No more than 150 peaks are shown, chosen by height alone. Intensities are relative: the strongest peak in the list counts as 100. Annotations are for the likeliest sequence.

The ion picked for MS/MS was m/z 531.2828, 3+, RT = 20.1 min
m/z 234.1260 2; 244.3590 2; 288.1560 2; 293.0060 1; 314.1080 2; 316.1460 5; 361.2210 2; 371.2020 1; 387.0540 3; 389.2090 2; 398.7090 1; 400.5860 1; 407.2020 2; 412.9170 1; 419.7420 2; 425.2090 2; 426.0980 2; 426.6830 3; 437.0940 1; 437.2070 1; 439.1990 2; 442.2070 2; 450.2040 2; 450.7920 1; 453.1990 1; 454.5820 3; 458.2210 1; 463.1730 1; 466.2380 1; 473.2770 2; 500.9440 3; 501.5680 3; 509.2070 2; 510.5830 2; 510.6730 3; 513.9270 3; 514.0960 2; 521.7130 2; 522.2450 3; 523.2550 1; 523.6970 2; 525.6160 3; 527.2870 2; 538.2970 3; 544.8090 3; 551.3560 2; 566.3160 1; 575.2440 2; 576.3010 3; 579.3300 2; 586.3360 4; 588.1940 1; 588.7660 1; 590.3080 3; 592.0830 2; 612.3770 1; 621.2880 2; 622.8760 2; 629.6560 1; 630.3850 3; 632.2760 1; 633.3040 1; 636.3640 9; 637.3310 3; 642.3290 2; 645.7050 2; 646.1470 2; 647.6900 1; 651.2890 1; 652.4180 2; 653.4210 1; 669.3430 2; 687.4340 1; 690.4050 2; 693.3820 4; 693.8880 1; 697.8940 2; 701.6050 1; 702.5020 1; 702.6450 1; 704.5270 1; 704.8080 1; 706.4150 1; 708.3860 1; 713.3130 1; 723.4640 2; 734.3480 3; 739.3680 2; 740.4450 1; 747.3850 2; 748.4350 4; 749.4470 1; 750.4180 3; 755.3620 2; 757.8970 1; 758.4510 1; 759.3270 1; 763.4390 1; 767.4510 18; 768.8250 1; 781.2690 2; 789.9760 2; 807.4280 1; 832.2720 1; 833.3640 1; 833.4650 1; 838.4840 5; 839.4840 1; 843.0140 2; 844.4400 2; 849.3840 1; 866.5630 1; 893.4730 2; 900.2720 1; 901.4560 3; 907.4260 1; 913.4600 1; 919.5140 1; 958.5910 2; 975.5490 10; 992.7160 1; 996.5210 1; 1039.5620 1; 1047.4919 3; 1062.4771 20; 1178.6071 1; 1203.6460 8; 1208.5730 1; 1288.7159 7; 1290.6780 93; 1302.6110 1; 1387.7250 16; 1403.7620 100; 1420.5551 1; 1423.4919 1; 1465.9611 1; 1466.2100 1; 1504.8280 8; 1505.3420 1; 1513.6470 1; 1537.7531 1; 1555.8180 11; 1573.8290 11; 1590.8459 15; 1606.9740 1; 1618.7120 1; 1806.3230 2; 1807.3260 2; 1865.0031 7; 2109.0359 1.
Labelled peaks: 1403.7620 y12+, 1290.6780 y11+, 767.4510 y6+, 975.5490 y8+, 1203.6460 b11+, 1504.8280 y13+, 838.4840 y7+, 316.1460 int LSD, 693.3820 y12-H2O++, 544.8090 y9++, 525.6160 precursor-NH3+++, 637.3310 y11-NH3++, 630.3850 y5+, 750.4180 y6-NH3+, 419.7420 y7++, 389.2090 b4+, 371.2020 b4-H2O+, 612.3770 y5-H2O+, 453.1990 int SDLH, 693.8880 y12-H2O++ isotope, 839.4840 y7+ isotope, 437.2070 int DLHA
Possible identities:
1. STLSDLHAHKLRVD	99%
Mods: none
Elemental formula: C68H114N22O22
Monoisotopic mass: 1590.8478 Da
Mass error: -13.3 ppm
Share of listed intensity explained: 49%
Backbone bonds with an ion: 10 of 13
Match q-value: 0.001
Neutral mass: 1590.827 Da

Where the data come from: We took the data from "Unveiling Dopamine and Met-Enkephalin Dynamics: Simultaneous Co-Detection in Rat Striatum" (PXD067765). Sample: Rattus norvegicus. Fast-scan cyclic voltammetry at carbon microelectrodes was used to co-detect dopamine and met-enkephalin release in rat striatal slices under electrical stimulation of varying parameters. Peptides released from slices were captured on C18 microbeads and analysed by mass spectrometry to validate the enkephalin signals. Sample conditions: material: striatal slice releasate; extract: C18 microbead capture. The samples were not digested with a protease. The measurements were made on timsTOF Pro 2.